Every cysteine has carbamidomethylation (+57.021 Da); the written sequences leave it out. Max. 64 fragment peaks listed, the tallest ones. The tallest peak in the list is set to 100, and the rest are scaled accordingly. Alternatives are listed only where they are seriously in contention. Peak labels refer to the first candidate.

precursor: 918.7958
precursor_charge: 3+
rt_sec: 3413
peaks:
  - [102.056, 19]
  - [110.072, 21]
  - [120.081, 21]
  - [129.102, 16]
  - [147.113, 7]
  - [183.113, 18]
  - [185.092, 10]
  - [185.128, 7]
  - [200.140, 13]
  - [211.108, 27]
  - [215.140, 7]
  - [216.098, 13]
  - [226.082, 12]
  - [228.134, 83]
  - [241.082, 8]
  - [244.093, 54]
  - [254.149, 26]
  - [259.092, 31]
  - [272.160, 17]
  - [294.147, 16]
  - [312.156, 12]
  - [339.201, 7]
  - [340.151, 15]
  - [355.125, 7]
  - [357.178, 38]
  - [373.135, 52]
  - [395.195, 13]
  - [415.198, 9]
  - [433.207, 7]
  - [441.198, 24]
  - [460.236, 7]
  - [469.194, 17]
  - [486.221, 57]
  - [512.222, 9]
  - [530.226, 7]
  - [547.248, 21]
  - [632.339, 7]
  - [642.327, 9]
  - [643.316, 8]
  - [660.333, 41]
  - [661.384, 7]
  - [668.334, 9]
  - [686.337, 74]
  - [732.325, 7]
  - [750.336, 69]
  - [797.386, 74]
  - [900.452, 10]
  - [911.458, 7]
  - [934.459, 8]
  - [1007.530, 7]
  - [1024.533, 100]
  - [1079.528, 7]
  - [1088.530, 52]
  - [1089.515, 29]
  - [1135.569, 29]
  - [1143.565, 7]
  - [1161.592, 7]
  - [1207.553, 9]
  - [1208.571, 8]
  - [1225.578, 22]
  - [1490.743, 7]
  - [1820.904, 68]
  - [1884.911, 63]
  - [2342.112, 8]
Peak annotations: 147.113 y1 +K, 294.147 y2 +M(ox), 395.195 y3 +T, 750.336 y6 +PEE, 1088.530 y9 +PLQ, 1225.578 y10 +H, 1884.911 y16, 228.134 b2 +LN, 357.178 b3 +E, 486.221 b4 +E, 129.102 y1-H2O, 686.337 y6-CH4SO, 732.325 y6-H2O, 1024.533 y9-CH4SO, 1161.592 y10-CH4SO, 1208.571 y10-NH3, 934.459 y16-NH3++, 211.108 b2-NH3, 340.151 b3-NH3, 469.194 b4-NH3, 200.140 a2, 254.149 int IAS-H2O, 272.160 int IAS, 339.201 int PLQ, 355.125 int NEE-H2O, 373.135 int NEE, 433.207 int PSFT, 547.248 int PSFTN, 660.333 int PSFTNI, 102.056 imm. E, 110.072 imm. H, 120.081 imm. F
Hits:
* LNEEIASLPSFTNIHPLQPEETM(ox)K: fairly high, 90%
Precursor error: +2.7 ppm; Intensity explained: 64%; Backbone bonds with an ion: 10 of 23; Protein: Probable glycine dehydrogenase (decarboxylating) subunit 2 (gcvP2, S6A4C1)

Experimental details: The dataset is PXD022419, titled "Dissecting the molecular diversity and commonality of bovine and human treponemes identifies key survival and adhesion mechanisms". Proteins were subjected to digestion with trypsin. Mass spectrometer: Q Exactive.